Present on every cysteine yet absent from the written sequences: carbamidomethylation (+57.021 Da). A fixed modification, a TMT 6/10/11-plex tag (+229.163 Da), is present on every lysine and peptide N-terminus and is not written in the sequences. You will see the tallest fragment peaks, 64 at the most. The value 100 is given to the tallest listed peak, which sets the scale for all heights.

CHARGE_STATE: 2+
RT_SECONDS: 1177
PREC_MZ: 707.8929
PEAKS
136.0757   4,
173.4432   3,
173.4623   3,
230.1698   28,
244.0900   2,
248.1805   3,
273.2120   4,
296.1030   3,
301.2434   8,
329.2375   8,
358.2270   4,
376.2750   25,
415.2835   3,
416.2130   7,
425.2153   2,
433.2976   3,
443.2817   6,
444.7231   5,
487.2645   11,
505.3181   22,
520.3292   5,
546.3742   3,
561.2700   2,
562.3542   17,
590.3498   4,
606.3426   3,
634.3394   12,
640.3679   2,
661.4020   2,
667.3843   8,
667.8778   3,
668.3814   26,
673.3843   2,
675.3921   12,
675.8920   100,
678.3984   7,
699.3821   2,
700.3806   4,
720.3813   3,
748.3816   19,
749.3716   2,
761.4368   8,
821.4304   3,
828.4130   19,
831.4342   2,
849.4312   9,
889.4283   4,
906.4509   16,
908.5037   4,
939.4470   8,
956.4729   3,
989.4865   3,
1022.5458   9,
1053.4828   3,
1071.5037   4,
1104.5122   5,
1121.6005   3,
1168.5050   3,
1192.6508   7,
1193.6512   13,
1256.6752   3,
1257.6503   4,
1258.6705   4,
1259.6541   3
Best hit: VNFM(ox)GTSGK (near certain)
Mods: oxidation on M4
Elemental formula: C56[13C]8H105N13[15N]2O18S
Calculated mass: 1413.7692 Da
Error: +1.5 ppm
Bond coverage: 7 of 8
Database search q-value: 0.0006
Species: Arabidopsis thaliana
Peak assignments: 376.28 (y1); 433.30 (y2); 520.33 (y3); 678.40 (y5); 329.24 (b1); 443.28 (b2); 590.35 (b3); 761.44 (y6-64); 908.50 (y7-64); 1022.55 (y8-64); 673.38 (b4-64); 301.24 (a1); 415.28 (a2); 562.35 (a3); 675.89 (precursor-64^2+); 699.38 (precursor-17^2+); 230.17 (whole tag)

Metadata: Material from Arabidopsis thaliana was analysed. Conditions of this sample: material: seedling. The digestion used trypsin. MS instrument: Q Exactive | fragmentation: HCD.